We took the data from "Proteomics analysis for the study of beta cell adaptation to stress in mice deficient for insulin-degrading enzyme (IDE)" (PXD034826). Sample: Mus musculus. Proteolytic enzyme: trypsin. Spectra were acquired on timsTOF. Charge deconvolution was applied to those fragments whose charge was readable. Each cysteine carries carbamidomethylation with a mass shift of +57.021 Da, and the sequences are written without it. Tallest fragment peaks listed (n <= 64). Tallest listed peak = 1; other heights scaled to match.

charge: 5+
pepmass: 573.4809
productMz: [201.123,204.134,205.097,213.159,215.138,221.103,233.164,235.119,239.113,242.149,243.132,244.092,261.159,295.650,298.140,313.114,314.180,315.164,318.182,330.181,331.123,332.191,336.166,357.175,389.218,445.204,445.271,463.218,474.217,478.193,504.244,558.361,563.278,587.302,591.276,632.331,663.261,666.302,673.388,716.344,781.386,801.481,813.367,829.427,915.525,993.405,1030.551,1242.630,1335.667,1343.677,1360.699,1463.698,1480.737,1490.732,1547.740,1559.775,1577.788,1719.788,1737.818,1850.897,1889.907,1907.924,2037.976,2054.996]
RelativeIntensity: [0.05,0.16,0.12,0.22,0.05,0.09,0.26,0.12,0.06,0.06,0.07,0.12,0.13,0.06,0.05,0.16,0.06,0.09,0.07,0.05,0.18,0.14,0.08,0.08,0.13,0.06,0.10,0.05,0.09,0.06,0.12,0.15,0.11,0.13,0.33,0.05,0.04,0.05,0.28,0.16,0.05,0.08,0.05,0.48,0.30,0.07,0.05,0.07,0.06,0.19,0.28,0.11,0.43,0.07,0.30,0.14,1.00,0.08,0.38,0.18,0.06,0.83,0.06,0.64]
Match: not identified